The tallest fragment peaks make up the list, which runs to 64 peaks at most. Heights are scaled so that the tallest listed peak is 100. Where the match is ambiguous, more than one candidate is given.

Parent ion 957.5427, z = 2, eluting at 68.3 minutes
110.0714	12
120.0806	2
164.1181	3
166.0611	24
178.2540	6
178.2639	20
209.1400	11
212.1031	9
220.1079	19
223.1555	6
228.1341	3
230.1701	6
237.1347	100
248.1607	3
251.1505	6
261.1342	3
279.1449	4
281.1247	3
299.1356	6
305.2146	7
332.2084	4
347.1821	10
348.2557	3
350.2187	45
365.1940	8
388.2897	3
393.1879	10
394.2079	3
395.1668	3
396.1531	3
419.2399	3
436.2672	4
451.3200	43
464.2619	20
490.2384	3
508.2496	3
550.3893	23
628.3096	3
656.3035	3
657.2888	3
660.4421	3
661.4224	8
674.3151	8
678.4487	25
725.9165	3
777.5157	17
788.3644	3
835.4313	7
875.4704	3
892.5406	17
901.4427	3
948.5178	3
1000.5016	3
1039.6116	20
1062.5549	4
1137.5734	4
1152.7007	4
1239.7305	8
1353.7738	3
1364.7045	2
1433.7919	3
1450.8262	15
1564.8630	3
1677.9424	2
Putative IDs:
1. VHINPNSLFDVQVK(tmtpro) 99%
PTMs: a TMTpro tag on K14; Elemental formula: C81[13C]7H141N21[15N]2O24; Error: +0.7 ppm; Explained intensity: 73%; Cleavages seen: 12 of 13; Neutral mass: 1913.071 Da; Order not shown by the fragments: V1-H2
What each peak is:
110.0714	12 H immonium
120.0806	2 F immonium
164.1181	3 none
166.0611	24 none
178.2540	6 none
178.2639	20 none
209.1400	11 a2
212.1031	9 internal NP
220.1079	19 none
223.1555	6 internal HI-28
228.1341	3 internal IN
230.1701	6 none
237.1347	100 b2
248.1607	3 none
251.1505	6 internal HI
261.1342	3 none
279.1449	4 none
281.1247	3 internal PNS-18
299.1356	6 internal PNS
305.2146	7 whole tag
332.2084	4 b3-18
347.1821	10 none
348.2557	3 none
350.2187	45 b3
365.1940	8 internal HIN
388.2897	3 none
393.1879	10 none
394.2079	3 none
395.1668	3 none
396.1531	3 none
419.2399	3 none
436.2672	4 a4
451.3200	43 y1
464.2619	20 b4
490.2384	3 none
508.2496	3 none
550.3893	23 y2
628.3096	3 none
656.3035	3 none
657.2888	3 none
660.4421	3 none
661.4224	8 y3-17
674.3151	8 internal PNSLFD
678.4487	25 y3
725.9165	3 y10^2
777.5157	17 y4
788.3644	3 none
835.4313	7 none
875.4704	3 b8
892.5406	17 y5
901.4427	3 none
948.5178	3 none
1000.5016	3 none
1039.6116	20 y6
1062.5549	4 none
1137.5734	4 b10
1152.7007	4 y7
1239.7305	8 y8
1353.7738	3 y9
1364.7045	2 b12
1433.7919	3 y10-17
1450.8262	15 y10
1564.8630	3 y11
1677.9424	2 y12

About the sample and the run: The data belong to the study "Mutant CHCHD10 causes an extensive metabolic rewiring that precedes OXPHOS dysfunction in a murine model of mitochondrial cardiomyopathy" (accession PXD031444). The sample originates from Mus musculus. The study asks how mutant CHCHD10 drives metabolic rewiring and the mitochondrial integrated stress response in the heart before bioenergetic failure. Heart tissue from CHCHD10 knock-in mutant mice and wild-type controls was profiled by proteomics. Sample conditions: material: heart. Digestion was done with trypsin. Run on Orbitrap Fusion Lumos, fragmented with HCD.